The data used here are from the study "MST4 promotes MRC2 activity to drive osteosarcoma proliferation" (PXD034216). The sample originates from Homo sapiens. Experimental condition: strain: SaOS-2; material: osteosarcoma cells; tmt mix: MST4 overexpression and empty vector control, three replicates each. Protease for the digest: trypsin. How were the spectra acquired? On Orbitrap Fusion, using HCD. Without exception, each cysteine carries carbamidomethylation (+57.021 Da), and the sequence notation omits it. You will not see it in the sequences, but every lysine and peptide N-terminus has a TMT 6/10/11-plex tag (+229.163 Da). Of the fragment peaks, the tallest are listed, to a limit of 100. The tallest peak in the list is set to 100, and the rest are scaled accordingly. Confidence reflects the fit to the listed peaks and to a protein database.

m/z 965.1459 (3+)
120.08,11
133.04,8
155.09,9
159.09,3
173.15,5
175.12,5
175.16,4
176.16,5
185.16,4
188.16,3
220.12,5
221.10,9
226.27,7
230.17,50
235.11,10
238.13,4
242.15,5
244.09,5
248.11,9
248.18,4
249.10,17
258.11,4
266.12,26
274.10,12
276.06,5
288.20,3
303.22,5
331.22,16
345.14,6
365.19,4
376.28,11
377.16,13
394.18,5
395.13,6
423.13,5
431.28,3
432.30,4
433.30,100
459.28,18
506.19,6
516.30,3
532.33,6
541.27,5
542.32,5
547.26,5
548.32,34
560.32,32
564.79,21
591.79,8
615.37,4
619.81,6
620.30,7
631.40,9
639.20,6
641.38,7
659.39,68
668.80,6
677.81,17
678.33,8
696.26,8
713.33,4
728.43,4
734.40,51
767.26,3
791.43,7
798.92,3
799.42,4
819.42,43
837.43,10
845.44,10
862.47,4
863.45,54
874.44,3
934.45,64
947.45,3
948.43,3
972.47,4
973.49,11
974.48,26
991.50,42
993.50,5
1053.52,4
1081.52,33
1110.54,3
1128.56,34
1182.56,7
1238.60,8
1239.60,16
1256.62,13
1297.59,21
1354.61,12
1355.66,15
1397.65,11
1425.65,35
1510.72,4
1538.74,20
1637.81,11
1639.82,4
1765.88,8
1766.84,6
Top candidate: TQTVCN(deam)FTDGALVQHQEWDGK, probability 99%
Modified residues: deamidation on N6; Chemical formula: C120[13C]8H195N31[15N]2O41S; Theoretical neutral mass: 2892.4118 Da; Mass error: +1.4 ppm; Matched intensity: 78%; Cleavages seen: 20 of 20; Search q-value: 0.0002
Annotated peaks: imm F = 120.08, imm C(cam) = 133.04, imm W = 159.09, cleaved tag = 230.17, int. QH-CO = 238.13, int. GAL = 242.15, int. DGA = 244.09, int. QE = 258.11, int. QH = 266.12, int. TDG = 274.10, int. CN(deam) = 276.06, a1 = 303.22, b1 = 331.22, int. TDGA = 345.14, int. VQH = 365.19, y1 = 376.28, int. QHQ = 394.18, a2 = 431.28, y2 = 433.30, b2 = 459.28, a3 = 532.33, b3-H2O = 542.32, y3 = 548.32, b3 = 560.32, y7(2+) = 564.79, y8-H2O(2+) = 619.81, y8-NH3(2+) = 620.30, a4 = 631.40, b4-H2O = 641.38, b4 = 659.39, y4 = 734.40, a5 = 791.43, y12(2+) = 798.92, y12(2+) M+1 = 799.42, b5 = 819.42, y5-H2O = 845.44, y5 = 863.45, b6 = 934.45, y6-H2O = 973.49, y6-NH3 = 974.48, y6 = 991.50, a7 = 1053.52, b7 = 1081.52, y7 = 1128.56, b8 = 1182.56, y8-H2O = 1238.60, y8-NH3 = 1239.60, y8 = 1256.62, b9 = 1297.59, b10 = 1354.61, a11 = 1397.65, b11 = 1425.65, b12 = 1538.74, b13 = 1637.81